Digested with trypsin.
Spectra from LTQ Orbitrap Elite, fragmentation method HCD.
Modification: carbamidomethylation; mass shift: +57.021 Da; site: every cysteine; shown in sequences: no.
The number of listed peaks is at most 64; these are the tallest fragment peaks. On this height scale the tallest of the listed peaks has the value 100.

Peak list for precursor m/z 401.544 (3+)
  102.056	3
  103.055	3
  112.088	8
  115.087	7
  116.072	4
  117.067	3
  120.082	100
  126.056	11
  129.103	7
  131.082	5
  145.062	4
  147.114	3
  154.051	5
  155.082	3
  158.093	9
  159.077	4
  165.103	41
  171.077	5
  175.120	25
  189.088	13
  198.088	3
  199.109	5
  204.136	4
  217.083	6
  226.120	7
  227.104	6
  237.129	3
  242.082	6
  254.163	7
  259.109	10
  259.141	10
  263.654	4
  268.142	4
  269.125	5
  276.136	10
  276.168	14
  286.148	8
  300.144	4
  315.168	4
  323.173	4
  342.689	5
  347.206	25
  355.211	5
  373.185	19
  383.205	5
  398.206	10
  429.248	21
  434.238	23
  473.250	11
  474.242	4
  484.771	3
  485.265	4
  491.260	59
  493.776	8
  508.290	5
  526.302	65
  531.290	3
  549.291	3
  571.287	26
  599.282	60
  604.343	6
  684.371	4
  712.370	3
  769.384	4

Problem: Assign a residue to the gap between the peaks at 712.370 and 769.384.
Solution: Taking the difference yields 57.014, in agreement with glycine (G), residue mass 57.021.

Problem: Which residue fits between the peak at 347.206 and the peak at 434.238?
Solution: Measured gap 87.032 versus residue mass 87.032: a match to serine (S).

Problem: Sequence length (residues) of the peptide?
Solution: Residues: 11.

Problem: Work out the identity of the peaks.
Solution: 175.120 (y1 +R), 276.168 (y2 +T), 347.206 (y3 +A), 434.238 (y4 +S), 491.260 (y5 +G), 604.343 (y6 +L), 493.776 (y9++ +RPE), 217.083 (b2 +SE), 373.185 (b3 +R), 599.282 (b5 +PE), 300.144 (b5++), 712.370 (b6 +L), 769.384 (b7 +G), 158.093 (y1-NH3), 259.141 (y2-NH3), 165.103 (y3-H2O++), 473.250 (y5-H2O), 237.129 (y5-H2O++), 484.771 (y9-H2O++), 485.265 (y9-NH3++), 549.291 (y10-H2O++), 189.088 (a2), 571.287 (a5), 684.371 (a6), 117.067 (int(GS-CO)), 131.082 (int(SA-CO)), 145.062 (int(GS)), 159.077 (int(SA)), 199.109 (int(PE-CO)), 227.104 (int(PE)), 254.163 (int(RP)), 383.205 (int(ERP)), 102.056 (imm. E), 112.088 (imm. R-NH3)

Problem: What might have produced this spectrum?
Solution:
* SERPELGSATR | almost certain

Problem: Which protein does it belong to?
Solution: Probable electron transfer flavoprotein subunit alpha (CAALFM_C604560WA, A0A1D8PQF9), residues 205 to 215.

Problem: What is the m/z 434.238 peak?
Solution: The signal at m/z 434.238 is annotated y4: the last 4 residues (SATR), charge 1+.

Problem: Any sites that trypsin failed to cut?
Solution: Zero.

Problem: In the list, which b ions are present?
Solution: b2, b3, b5, b6 and b7.